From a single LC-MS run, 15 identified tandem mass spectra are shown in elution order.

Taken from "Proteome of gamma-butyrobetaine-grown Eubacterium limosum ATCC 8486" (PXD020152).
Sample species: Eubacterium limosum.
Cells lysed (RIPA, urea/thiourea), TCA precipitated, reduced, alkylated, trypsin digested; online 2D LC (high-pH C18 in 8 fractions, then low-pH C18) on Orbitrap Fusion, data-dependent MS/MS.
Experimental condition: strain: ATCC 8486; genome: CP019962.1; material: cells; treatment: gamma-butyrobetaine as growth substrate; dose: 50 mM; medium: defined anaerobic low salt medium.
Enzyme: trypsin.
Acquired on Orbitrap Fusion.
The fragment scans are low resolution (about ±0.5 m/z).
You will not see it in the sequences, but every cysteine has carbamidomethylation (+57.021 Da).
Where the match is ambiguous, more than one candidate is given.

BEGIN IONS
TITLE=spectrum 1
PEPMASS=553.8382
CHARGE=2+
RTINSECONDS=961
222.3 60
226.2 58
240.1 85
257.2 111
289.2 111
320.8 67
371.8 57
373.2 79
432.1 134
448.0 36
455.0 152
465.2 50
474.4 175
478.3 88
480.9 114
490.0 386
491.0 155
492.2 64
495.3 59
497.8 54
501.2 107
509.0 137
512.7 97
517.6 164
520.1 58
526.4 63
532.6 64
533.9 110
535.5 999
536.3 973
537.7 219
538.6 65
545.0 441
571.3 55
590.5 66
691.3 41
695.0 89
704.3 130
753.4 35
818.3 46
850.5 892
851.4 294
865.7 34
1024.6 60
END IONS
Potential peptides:
1. KKPHVIDAAK | 0.99
Peak assignments: 850.5 y8 | 545.0 precursor-H2O++ | 490.0 y9++ | 851.4 y8 iso1 | 474.4 b4-NH3 | 480.9 b9++ or y9-H2O++ | 289.2 y3 | 257.2 b2 | 240.1 b2-NH3 | 590.5 b5 | 753.4 y7

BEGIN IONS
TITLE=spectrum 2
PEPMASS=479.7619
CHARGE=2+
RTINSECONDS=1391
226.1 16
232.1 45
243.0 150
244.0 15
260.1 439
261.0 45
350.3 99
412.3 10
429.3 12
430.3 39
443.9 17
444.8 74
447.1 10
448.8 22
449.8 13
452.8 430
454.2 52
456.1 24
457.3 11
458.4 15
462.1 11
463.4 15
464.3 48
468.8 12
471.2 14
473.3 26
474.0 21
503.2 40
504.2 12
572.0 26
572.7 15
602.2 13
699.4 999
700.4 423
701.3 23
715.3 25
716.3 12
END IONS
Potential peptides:
1. VCPVGAISR | 0.99
Peak assignments: 699.4 y7 | 260.1 b2 | 700.4 y7 iso1 | 243.0 b2-NH3 or y5-H2O++ | 350.3 y7++ | 232.1 a2 | 503.2 y5 | 430.3 y8++ | 456.1 b4 | 504.2 y5 iso1

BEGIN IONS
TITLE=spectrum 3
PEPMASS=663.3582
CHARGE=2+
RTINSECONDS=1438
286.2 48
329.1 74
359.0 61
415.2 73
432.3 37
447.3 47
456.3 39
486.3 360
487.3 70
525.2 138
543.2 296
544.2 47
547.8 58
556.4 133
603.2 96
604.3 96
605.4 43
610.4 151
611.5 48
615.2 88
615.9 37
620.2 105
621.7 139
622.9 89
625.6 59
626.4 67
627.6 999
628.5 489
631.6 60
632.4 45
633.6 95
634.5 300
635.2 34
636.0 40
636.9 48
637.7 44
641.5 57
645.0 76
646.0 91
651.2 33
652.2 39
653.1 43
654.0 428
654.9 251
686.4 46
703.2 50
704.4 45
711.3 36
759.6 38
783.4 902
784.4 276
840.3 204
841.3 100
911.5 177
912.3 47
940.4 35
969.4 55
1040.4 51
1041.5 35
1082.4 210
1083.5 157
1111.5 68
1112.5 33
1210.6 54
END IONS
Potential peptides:
1. TLAEQPAEPITR | 0.99
Peak assignments: 783.4 y7 | 654.0 precursor-H2O++ | 486.3 y4 | 543.2 b5 | 784.4 y7 iso1 | 840.3 b8 | 911.5 y8 | 525.2 b5-H2O | 556.4 y10++ | 841.3 b8 iso1 | 615.2 y5 | 415.2 b4 | 487.3 y4 iso1 | 1111.5 y10 | 286.2 b3 | 912.3 y8 iso1 | 544.2 b5 iso1 | 686.4 y6 | 456.3 y8++ | 711.3 b7 | 1112.5 y10 iso1

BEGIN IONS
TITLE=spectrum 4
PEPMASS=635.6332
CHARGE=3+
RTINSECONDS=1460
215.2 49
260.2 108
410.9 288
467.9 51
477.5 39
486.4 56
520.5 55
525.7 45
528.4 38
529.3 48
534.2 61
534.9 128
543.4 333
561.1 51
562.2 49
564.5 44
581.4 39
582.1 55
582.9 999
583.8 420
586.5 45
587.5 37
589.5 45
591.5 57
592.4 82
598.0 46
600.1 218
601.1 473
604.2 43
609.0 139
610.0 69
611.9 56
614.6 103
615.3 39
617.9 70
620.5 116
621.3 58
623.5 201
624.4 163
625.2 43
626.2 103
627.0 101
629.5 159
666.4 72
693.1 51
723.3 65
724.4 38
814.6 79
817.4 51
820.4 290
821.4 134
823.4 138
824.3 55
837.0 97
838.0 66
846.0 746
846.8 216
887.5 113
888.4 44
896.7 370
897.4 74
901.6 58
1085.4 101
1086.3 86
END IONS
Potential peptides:
1. ITGM[+15.9949]TGHQENPGSGFDLK | 0.99
Peak assignments: 582.9 b11-H2O++ | 846.0 y16++ | 896.7 y17++ | 543.4 b10++ | 820.4 y8 | 410.9 y8++ | 823.4 b16++ | 821.4 y8 iso1 | 620.5 b12++ | 887.5 y17-H2O++ | 260.2 y2 | 1085.4 b10 | 837.0 y16-H2O++ | 1086.3 b10 iso1 | 666.4 y6 | 723.3 y7 | 486.4 b9++ | 467.9 y9++ | 817.4 y15++ | 215.2 b2 | 724.4 y7 iso1

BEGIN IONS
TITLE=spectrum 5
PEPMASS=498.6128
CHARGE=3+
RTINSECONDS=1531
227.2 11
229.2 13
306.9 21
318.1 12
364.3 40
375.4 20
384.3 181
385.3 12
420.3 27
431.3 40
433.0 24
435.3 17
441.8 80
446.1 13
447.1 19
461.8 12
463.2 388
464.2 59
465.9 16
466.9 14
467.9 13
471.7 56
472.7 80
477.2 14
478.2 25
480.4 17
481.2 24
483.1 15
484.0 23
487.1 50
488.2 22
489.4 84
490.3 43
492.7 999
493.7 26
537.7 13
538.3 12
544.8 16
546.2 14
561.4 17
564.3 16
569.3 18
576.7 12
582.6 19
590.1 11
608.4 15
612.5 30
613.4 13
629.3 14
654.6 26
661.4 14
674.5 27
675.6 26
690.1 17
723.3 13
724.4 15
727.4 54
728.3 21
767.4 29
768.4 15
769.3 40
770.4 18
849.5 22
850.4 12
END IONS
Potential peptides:
1. KTGLVIDPTYSATK | 0.85
2. other | 0.15
Peak assignments: 492.7 precursor-H2O+++ | 463.2 b9++ | 384.3 y7++ | 489.4 y9-H2O++ | 441.8 y8++ | 727.4 b7 | 364.3 b7++ | 612.5 b6 | 767.4 y7 | 728.3 b7 iso1 | 306.9 b6++ | 768.4 y7 iso1 | 613.4 b6 iso1

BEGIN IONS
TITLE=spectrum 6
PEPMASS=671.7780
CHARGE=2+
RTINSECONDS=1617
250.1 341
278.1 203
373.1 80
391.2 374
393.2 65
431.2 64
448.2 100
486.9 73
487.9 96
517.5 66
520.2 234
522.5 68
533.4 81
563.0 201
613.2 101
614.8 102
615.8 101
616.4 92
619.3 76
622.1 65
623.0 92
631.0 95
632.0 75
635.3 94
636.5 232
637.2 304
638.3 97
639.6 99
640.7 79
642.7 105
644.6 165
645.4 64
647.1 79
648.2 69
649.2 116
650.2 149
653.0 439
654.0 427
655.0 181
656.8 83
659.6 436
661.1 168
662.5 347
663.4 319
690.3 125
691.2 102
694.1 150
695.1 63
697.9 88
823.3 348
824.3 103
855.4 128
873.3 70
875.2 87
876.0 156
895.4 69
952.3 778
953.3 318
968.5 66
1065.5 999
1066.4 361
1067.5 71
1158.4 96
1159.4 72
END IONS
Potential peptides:
1. NYLEEMDDGEK | 0.99
Peak assignments: 1065.5 y9 | 952.3 y8 | 391.2 b3 | 1066.4 y9 iso1 | 823.3 y7 | 662.5 precursor-H2O++ | 250.1 a2 | 953.3 y8 iso1 | 520.2 b4 | 278.1 b2 | 649.2 b5 | 824.3 y7 iso1 | 614.8 y10++ | 448.2 y4 | 533.4 y9++ | 373.1 b3-H2O | 895.4 b7 | 431.2 y4-NH3

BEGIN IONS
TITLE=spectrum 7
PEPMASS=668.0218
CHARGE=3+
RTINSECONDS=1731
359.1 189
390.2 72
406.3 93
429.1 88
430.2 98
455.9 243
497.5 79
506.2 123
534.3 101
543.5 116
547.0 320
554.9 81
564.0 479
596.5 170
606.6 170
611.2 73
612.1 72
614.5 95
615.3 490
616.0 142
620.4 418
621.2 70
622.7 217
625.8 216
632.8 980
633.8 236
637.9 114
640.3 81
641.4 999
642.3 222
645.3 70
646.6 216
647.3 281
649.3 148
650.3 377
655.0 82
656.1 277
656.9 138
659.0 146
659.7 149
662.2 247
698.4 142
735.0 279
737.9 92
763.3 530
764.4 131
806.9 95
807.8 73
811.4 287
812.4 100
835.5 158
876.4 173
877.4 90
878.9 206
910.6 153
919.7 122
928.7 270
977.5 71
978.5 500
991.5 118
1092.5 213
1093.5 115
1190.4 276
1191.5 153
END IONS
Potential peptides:
1. LGDKVNAIVTDLNDGSGSVK | 0.99
Peak assignments: 763.3 y8 | 564.0 b11++ | 620.4 b12++ | 547.0 y11++ | 811.4 b8 | 735.0 b14++ | 928.7 b19++ | 662.2 precursor-H2O+++ | 455.9 b9++ | 1092.5 y11 | 878.9 b18++ | 876.4 y9 | 596.5 y12++ | 835.5 b17++ | 910.6 b9 | 649.3 y7 | 698.4 b7 | 764.4 y8 iso1 | 506.2 b10++ | 991.5 y10 | 1093.5 y11 iso1 | 534.3 y6 | 812.4 b8 iso1 | 806.9 b16++ | 406.3 b8++ | 877.4 y9 iso1 | 554.9 b11-H2O++ | 497.5 b10-H2O++ | 390.2 y4

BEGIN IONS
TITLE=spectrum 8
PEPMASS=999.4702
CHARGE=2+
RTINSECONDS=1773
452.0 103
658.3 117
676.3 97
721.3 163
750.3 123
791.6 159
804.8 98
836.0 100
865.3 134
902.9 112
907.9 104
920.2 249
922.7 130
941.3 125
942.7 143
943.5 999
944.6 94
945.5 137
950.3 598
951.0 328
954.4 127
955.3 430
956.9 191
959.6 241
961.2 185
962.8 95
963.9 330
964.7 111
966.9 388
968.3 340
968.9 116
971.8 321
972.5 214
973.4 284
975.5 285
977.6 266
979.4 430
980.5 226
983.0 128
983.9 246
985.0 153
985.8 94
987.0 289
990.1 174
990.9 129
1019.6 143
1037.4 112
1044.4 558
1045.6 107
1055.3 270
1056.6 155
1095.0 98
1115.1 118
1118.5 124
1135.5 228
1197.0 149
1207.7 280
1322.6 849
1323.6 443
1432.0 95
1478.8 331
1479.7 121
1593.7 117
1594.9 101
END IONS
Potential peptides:
1. IYGADGVDYTPEADAEIAK | 0.90
Peak assignments: 943.5 y9 | 1322.6 y12 | 1044.4 y10 | 1323.6 y12 iso1 | 1478.8 y14 | 1207.7 y11 | 1055.3 b10 | 791.6 b8 | 954.4 b9 | 1479.7 y14 iso1 | 1593.7 y15 | 658.3 b7-H2O | 1037.4 b10-H2O | 1045.6 y10 iso1 | 1594.9 y15 iso1 | 676.3 b7 | 944.6 y9 iso1

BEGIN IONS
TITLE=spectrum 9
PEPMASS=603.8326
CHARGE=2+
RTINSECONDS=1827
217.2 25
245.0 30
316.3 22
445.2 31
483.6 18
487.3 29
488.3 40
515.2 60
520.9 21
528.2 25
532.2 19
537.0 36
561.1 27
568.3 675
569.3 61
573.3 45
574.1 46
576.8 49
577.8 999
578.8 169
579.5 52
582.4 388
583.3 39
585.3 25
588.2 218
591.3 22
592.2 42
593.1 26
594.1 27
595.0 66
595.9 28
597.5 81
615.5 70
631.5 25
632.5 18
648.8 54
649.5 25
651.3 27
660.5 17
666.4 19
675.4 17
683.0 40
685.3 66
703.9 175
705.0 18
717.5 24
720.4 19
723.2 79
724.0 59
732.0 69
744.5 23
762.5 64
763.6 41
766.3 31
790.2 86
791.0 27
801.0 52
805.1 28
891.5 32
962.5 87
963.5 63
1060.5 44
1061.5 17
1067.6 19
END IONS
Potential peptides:
1. MLAEFGAQIVK | 0.90
Peak assignments: 962.5 y9 | 615.5 y6 | 762.5 y7 | 963.5 y9 iso1 | 1060.5 b10 | 592.2 b5 | 763.6 y7 iso1 | 891.5 y8 | 445.2 b4 | 245.0 b2 | 487.3 y4 | 649.5 b6 | 217.2 a2 | 316.3 b3 | 720.4 b7 | 1061.5 b10 iso1

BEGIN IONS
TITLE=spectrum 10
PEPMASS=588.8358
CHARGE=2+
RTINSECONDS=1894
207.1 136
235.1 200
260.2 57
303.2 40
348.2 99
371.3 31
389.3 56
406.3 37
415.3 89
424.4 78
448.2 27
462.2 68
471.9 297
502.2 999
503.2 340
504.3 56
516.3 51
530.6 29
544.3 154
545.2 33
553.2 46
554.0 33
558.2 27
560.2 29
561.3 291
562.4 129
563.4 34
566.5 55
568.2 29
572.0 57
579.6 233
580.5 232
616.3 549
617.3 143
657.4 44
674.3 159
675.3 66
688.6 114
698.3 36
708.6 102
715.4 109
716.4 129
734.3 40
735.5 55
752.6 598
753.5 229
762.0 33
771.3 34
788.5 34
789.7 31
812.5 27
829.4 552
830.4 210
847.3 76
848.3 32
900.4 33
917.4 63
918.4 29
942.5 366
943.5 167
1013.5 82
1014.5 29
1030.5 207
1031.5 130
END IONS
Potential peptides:
1. AYINVLNEIK | 0.99
Peak assignments: 829.4 y7 | 616.3 y5 | 942.5 y8 | 471.9 y8++ | 561.3 b5 | 830.4 y7 iso1 | 1030.5 b9 | 235.1 b2 | 943.5 y8 iso1 | 674.3 b6 | 544.3 b5-NH3 | 617.3 y5 iso1 | 207.1 a2 | 1031.5 b9 iso1 | 562.4 b5 iso1 | 715.4 y6 | 348.2 b3 | 415.3 y7++ | 1013.5 b9-NH3 | 462.2 b4 | 675.3 b6 iso1 | 917.4 b8 | 260.2 y2 | 389.3 y3 | 657.4 b6-NH3 | 698.3 y6-NH3 | 788.5 b7 | 771.3 b7-NH3 | 900.4 b8-NH3 | 545.2 b5-NH3 iso1 | 371.3 y3-H2O | 918.4 b8 iso1 | 1014.5 b9-NH3 iso1 | 812.5 y7-NH3

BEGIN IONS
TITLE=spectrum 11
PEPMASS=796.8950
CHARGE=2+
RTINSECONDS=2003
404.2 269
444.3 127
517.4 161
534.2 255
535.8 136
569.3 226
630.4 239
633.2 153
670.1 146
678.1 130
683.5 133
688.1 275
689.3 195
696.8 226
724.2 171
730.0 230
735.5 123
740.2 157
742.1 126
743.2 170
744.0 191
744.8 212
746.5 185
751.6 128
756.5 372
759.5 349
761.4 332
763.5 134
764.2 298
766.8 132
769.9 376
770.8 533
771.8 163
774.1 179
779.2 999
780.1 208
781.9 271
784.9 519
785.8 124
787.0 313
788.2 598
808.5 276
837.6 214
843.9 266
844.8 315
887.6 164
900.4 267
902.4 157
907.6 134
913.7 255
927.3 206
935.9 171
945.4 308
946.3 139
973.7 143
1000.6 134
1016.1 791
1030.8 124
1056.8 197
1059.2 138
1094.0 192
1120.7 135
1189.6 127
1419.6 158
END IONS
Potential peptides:
1. EAYDNLQELLQEK | 0.99
Peak assignments: 788.2 precursor-H2O++ | 759.5 y6 | 945.4 b8-H2O | 404.2 y3 | 630.4 y5 | 887.6 y7 | 517.4 y4 | 946.3 b8-H2O iso1 | 1000.6 y8 | 1189.6 b10 | 444.3 y7++

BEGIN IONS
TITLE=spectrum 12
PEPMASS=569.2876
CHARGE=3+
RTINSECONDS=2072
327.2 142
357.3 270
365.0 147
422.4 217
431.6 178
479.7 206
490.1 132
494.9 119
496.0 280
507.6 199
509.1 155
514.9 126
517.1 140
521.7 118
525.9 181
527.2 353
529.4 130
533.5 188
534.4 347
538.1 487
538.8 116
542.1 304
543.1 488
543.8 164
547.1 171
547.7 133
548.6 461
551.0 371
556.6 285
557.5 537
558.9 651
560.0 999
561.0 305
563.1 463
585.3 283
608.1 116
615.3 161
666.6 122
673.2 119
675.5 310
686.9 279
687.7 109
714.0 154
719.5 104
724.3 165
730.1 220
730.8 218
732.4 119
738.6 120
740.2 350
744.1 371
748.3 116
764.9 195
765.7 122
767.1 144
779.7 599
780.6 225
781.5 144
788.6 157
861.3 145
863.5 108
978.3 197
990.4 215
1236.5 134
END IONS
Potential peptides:
1. NIVQCLDDYDIPLK | 0.99
Peak assignments: 740.2 y12++ | 675.5 b11++ | 585.3 y5 | 357.3 y3 | 422.4 b7++ | 479.7 b8++ | 978.3 y8 | 615.3 b5 | 327.2 b3 | 1236.5 b10 | 490.1 y8++ | 748.3 y6 | 863.5 y7

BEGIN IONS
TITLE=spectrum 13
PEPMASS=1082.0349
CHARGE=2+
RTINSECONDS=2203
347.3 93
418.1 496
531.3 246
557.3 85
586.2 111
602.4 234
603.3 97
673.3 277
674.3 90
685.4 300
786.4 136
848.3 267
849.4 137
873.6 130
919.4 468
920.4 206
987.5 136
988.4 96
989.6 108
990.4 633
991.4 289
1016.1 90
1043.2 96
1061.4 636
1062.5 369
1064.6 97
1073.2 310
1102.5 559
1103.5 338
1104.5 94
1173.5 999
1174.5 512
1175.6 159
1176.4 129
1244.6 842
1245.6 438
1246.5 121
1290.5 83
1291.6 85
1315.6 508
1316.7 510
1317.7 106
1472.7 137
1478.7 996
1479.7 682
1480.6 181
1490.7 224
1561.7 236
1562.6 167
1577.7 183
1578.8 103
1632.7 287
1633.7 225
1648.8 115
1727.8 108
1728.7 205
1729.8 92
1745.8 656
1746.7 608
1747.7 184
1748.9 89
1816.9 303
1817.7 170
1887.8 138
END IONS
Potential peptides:
1. ADAEQAVYAAADNSLAAIAAEK | 0.99
Peak assignments: 1173.5 y12 | 1478.7 y15 | 1244.6 y13 | 1479.7 y15 iso1 | 1745.8 b18 | 1061.4 b11 | 990.4 b10 | 1746.7 b18 iso1 | 1102.5 y11 | 1174.5 y12 iso1 | 1316.7 y14 iso1 | 1315.6 y14 | 418.1 y4 | 919.4 b9 | 1245.6 y13 iso1 | 1062.5 b11 iso1 | 1103.5 y11 iso1 | 1073.2 precursor-H2O++ | 1816.9 b19 | 685.4 b7 | 991.4 b10 iso1 | 1632.7 b17 | 673.3 y7 | 848.3 b8 | 531.3 y5 | 1561.7 b16 | 602.4 y6 | 1633.7 b17 iso1 | 1490.7 b15 | 920.4 b9 iso1 | 1728.7 b18-NH3 | 1577.7 y16 | 1817.7 b19 iso1 | 1562.6 b16 iso1 | 1887.8 b20 | 1472.7 b15-H2O | 849.4 b8 iso1 | 987.5 y10 | 786.4 y8 | 873.6 y9 | 1648.8 y17 | 586.2 b6 | 1727.8 b18-H2O | 1578.8 y16 iso1 | 603.3 y6 iso1 | 988.4 y10 iso1 | 347.3 y3 | 1729.8 b18-NH3 iso1 | 674.3 y7 iso1 | 1291.6 b13 iso1 | 1290.5 b13

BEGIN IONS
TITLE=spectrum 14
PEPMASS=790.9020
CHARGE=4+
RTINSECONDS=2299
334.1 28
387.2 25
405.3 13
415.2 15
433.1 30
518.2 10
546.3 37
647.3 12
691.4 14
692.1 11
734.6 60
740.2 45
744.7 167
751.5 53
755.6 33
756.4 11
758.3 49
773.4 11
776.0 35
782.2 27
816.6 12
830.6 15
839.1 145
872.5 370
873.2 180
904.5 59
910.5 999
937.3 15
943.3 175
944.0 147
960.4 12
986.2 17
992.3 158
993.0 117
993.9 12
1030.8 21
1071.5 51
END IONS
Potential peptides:
1. ADFVLTEIAEAEKLEPTEEELEEEIKR | 0.99
Peak assignments: 910.5 y23+++ | 872.5 y14++ | 943.3 y24+++ | 839.1 y21+++ | 734.6 y18+++ | 751.5 y12++ | 1071.5 b10-H2O | 546.3 b5 | 433.1 b4 | 334.1 b3

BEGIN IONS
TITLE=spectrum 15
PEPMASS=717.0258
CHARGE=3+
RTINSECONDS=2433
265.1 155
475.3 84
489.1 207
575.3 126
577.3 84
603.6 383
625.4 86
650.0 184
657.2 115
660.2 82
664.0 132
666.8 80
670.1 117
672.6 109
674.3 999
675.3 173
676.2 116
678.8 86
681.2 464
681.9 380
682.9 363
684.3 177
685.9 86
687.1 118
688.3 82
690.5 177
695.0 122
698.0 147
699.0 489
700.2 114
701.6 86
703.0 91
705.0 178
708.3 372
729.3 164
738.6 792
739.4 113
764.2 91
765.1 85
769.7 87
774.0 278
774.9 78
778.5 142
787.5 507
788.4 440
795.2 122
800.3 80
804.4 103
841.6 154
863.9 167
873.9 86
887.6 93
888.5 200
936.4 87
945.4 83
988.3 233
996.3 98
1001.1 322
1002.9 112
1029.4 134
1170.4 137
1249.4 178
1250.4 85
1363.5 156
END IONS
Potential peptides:
1. SADETAVIM[+15.9949]ADELIADLDLK | 0.90
Peak assignments: 674.3 y6 or b7 | 738.6 y13++ or b14++ | 787.5 y7 or b8 | 603.6 y5 | 681.9 y12++ or b13++ | 774.0 b15++ | 1249.4 b12 | 1029.4 y9 | 575.3 b6 | 996.3 y18++ | 936.4 b18-H2O++ | 625.4 b12++ | 873.9 y16++ | 1250.4 b12 iso1 | 945.4 b18++